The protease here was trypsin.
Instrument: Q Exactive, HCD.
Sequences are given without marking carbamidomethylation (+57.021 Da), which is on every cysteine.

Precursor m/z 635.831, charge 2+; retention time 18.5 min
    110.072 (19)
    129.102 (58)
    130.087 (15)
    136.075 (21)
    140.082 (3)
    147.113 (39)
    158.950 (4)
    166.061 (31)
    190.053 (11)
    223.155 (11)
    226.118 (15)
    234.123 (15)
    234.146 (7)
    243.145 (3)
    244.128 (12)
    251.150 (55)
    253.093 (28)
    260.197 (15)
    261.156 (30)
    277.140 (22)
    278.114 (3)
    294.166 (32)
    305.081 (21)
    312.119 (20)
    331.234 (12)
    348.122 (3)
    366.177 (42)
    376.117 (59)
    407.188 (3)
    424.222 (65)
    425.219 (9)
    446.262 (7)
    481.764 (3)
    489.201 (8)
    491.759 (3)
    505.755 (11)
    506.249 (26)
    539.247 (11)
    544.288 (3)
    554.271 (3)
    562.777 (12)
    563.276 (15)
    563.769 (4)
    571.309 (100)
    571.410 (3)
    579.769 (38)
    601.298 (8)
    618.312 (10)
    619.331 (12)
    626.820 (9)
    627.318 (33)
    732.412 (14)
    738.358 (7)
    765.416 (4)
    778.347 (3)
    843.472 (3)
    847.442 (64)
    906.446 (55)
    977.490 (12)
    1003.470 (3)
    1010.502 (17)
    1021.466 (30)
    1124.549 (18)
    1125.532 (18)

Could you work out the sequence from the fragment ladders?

Since the precursor at m/z 635.831 has charge 2+, its neutral mass is 1269.647 Da.

Take water plus a proton (19.018) as the start and read the y series from the C-terminus:
y1 147.113: +128.095 = K
y2 261.156: +114.043 = N
y3 424.222: +163.066 = Y
y4 539.247: +115.025 = D
y6 765.416: +226.169 = perhaps L/I + L/I
y8 977.490: +212.074 = a gap consistent with D + P
From the final y ion to the whole peptide (MH+): 293.16 = a gap consistent with H + R

b series, N-terminal end first, starting from the mass of a proton (1.007):
b2 294.166: +293.159 = a gap consistent with H + R
b4 506.249: +212.083 = a gap consistent with D + P
b5 619.331: +113.082 = L/I
b6 732.412: +113.081 = L/I
b7 847.442: +115.030 = D
b8 1010.502: +163.060 = Y
b9 1124.549: +114.047 = N
What remains between the final b ion and the whole peptide (MH+, less water)? 128.10 = K

The steps fix (293.159 Da)(212.083 Da)LLDYNK, where a mass stands for residues that they leave open. Any L could be I.

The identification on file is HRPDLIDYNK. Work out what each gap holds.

293.159 Da is HR, whose residues add up to 293.160.
212.083 Da is PD, whose residues add up to 212.080.
The whole peptide comes to 1269.647 Da, against 1269.647 measured.

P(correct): 0.99
Fragment matches: 110.072 is immonium H; 129.102 is y1-H2O; 130.087 is y1-NH3; 136.075 is immonium Y; 147.113 is y1; 243.145 is y2-H2O; 244.128 is y2-NH3; 261.156 is y2; 277.140 is b2-NH3; 278.114 is YN internal; 294.166 is b2; 407.188 is y3-NH3; 424.222 is y3; 505.755 is b8++; 506.249 is b4; 539.247 is y4; 554.271 is b9-NH3++; 562.777 is b9++; 563.276 is b9++ isotope; 619.331 is b5; 626.820 is prec-H2O++; 627.318 is prec-NH3++; 732.412 is b6; 765.416 is y6; 847.442 is b7; 977.490 is y8; 1010.502 is b8; 1124.549 is b9
Looks chimeric with: IHDPAHGYFSK [z=2] - 234.146 is y2; 251.150 is b2; 366.177 is b3; 601.298 is y5; 738.358 is y6; 906.446 is y8